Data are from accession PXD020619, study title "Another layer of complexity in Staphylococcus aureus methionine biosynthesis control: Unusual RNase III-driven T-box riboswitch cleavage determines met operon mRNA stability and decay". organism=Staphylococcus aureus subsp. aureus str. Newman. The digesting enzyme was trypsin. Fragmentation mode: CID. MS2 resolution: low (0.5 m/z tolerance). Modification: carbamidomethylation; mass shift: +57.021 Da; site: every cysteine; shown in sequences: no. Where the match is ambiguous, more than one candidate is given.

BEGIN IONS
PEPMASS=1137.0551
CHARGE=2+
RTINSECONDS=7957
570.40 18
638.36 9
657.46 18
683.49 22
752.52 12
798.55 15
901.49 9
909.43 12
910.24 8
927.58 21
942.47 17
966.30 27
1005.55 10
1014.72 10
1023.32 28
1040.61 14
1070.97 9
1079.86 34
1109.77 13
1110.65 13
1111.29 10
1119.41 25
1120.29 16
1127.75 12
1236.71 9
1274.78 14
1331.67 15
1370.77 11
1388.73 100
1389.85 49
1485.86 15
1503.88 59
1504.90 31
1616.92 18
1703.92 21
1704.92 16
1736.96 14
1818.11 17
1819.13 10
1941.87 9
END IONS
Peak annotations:
y6 683.49
y7 +D 798.55
y8 +E 927.58
y9 +L 1040.61
y10 +S 1127.75
y11 +F 1274.78
y12 +G 1331.67
y13 +G 1388.73
y14 +D 1503.88
y15 +I 1616.92
y17 +NS 1818.11
y18^2+ +I 966.30
y19^2+ +N 1023.32
y20^2+ +I 1079.86
b6 657.46
b9 +IDG 942.47
y13-18 1370.77
y14-18 1485.86
b7-18 752.52
b5 or y5 570.40
y16 or b16 1703.92
y13 isotope 1389.85
y14 isotope 1504.90
y17 isotope 1819.13
Possible sequences: {"DININSIDGGFSLEDLTHQGK": "99%"}
Mods: none
Monoisotopic mass: 2272.0972 Da
Error: -0.7 ppm
Intensity explained: 76%
Bonds covered: 14 of 20
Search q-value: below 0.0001
Observed mass: 2272.096 Da
Order not fixed by the main ion series: N5-S6, L16-K21